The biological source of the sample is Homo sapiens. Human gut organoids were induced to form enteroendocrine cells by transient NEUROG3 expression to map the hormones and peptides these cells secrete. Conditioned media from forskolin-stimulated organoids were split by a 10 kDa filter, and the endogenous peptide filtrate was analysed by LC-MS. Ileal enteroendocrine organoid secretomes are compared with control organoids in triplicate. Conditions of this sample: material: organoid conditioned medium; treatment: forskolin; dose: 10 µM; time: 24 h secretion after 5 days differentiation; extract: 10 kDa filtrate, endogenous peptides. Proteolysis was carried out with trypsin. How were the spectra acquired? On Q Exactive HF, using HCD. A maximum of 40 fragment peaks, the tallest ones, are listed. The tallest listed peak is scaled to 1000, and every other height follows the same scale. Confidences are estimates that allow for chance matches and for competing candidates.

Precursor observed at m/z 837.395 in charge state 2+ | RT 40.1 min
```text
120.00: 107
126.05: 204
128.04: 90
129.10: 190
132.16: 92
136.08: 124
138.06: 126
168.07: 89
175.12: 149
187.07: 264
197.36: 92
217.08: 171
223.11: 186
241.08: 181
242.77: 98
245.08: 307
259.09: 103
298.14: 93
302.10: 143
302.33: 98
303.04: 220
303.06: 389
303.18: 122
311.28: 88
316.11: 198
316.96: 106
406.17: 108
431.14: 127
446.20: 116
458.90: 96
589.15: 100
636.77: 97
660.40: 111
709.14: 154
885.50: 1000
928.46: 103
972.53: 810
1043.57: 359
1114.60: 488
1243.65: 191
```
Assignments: 175.12 = y1+, 303.18 = y2+, 885.50 = y7+, 972.53 = y8+, 1043.57 = y9+, 1114.60 = y10+, 1243.65 = y11+, 245.08 = b2+, 302.10 = b3+, 431.14 = b4+, 217.08 = a2+, 187.07 = int EG, 241.08 = int EE-H2O, 259.09 = int EE, 316.11 = int EGE
Interpretation: DEGEEAASPMLQIQR 0.99
PTMs: none
Calculated mass: 1672.7726 Da
Bonds covered: 9 of 14
Taxon: Homo sapiens
Termini: one end was not made by the enzyme
Residues whose order the peaks leave open: D1-E2, P9-I13